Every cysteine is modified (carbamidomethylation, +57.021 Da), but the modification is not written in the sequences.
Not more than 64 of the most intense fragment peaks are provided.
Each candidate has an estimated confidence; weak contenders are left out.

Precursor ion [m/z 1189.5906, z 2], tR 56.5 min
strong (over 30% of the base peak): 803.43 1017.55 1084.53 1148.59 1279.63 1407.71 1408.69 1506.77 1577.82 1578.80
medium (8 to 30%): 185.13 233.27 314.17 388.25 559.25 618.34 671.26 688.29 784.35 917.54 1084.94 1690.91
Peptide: LAEMNEIAVQMMTLGQTEAAVK (0.99)
Calculated mass: 2377.1691 Da
Precursor mass error: -1.0 ppm
Bond coverage: 13 of 21
Source protein: Spectrin alpha chain (NEZAVI_LOCUS11186, A0A9P0HHY6)
Position in protein: 1129-1150
Neutral mass: 2377.167 Da
Peak annotations: 185.13 b2, 314.17 b3, 388.25 y4, 559.25 b5, 618.34 y6, 671.26 b6-NH3, 688.29 b6, 784.35 b7-NH3, 803.43 y8, 1017.55 y10, 1148.59 y11, 1279.63 y12, 1407.71 y13, 1506.77 y14, 1577.82 y15

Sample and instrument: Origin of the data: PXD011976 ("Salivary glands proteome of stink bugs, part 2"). The sample was prepared from Nezara viridula. Peptides were generated by digestion with trypsin. Measurements were performed with Q Exactive Plus as the instrument.